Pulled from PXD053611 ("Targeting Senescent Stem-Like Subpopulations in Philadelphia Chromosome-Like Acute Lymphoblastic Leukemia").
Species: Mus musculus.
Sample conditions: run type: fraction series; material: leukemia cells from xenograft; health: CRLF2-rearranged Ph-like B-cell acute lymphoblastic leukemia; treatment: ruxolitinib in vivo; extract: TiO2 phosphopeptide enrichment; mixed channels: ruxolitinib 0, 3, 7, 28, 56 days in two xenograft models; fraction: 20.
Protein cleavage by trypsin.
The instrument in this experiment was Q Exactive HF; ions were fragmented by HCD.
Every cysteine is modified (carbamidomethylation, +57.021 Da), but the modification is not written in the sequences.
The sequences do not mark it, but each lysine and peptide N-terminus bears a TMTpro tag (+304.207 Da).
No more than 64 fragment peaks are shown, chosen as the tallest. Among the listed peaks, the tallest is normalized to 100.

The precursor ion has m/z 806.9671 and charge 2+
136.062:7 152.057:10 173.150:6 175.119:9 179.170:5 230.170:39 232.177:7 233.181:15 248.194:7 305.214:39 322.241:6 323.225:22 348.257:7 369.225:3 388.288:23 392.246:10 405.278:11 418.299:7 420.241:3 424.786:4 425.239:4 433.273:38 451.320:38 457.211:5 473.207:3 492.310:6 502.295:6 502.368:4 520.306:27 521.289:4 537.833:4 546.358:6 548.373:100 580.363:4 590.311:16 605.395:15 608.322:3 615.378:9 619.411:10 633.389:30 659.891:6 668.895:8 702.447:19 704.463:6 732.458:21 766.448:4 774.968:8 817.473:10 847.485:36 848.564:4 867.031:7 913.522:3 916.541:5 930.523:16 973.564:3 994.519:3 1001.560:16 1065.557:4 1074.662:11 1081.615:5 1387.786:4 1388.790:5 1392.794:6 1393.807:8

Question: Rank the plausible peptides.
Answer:
#1 QSLVDM(+15.99)APK (near certain)

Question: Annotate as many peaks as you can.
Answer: 305.214 whole tag, 405.278 a1, 433.273 b1, 451.320 y1, 492.310 a2, 502.295 b2-H2O, 520.306 b2, 548.373 y2, 605.395 a3, 615.378 b3-H2O, 619.411 y3, 633.389 b3, 702.447 y4-CH4SO, 704.463 a4, 732.458 b4, 766.448 y4, 774.968 precursor-CH4SO++, 817.473 y5-CH4SO, 847.485 b5, 916.541 y6-CH4SO, 930.523 b6-CH4SO, 994.519 b6, 1001.560 b7-CH4SO, 1065.557 b7

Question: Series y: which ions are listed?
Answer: y1, y2, y3 and y4.

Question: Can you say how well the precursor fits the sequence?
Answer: The theoretical value, m/z 806.9648, yields a relative error of +2.8 ppm.

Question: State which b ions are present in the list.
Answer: b1, b2, b3, b4, b5, b6 and b7.

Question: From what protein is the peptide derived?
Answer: DNA-directed RNA polymerases I, II, and III subunit RPABC1 (Polr2e, Q80UW8), residues 116 to 124.